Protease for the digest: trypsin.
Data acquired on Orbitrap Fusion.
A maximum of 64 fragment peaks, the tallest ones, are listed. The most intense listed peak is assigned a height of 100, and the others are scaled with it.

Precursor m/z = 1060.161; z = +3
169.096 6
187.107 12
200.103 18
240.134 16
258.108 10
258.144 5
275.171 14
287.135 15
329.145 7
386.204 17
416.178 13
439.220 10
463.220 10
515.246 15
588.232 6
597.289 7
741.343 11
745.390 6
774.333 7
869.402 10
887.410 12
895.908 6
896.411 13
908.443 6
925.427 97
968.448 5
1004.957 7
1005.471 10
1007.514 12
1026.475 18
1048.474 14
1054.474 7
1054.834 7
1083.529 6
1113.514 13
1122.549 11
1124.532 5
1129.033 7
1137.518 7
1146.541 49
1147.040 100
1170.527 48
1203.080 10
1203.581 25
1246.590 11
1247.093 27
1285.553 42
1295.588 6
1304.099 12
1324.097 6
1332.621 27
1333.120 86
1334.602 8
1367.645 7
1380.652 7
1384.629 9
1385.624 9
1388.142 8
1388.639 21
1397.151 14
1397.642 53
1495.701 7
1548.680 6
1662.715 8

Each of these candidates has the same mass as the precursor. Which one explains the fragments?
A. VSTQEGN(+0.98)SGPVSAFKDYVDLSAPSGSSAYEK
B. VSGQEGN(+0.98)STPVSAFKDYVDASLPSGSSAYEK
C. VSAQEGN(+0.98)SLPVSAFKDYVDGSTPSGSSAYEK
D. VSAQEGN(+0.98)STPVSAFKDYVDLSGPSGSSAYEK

It is C, VSAQEGN(+0.98)SLPVSAFKDYVDGSTPSGSSAYEK. Matched b and y ions by option: 7 for A, 6 for B, 27 for C and 16 for D.

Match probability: 95%
Identified fragments: 169.096 b2-H2O+ | 187.107 b2+ | 200.103 AQ internal | 240.134 b3-H2O+ | 258.108 QE internal | 258.144 b3+ | 287.135 SAQ internal | 329.145 AQE internal | 386.204 b4+ | 416.178 SAQE internal | 439.220 y3+ | 463.220 y9++ | 515.246 b5+ | 597.289 y5+ | 741.343 y7+ | 774.333 b8+ | 869.402 b9-H2O+ | 887.410 b9+ | 895.908 y17++ | 925.427 y9+ | 1004.957 y19++ | 1026.475 y10+ | 1048.474 y20++ | 1054.474 p-NH3+++ | 1083.529 b11+ | 1113.514 y11+ | 1137.518 y22-H2O++ | 1146.541 y22++ | 1147.040 y22++ isotope | 1170.527 y12+ | 1203.080 y23++ | 1203.581 y23++ isotope | 1246.590 y24++ | 1247.093 y24++ isotope | 1285.553 y13+ | 1295.588 y25-NH3++ | 1304.099 y25++ | 1324.097 y26-NH3++ | 1332.621 y26++ | 1384.629 y14+ | 1385.624 y14+ isotope | 1388.142 y27-H2O++ | 1388.639 y27-NH3++ | 1397.151 y27++ | 1662.715 y16+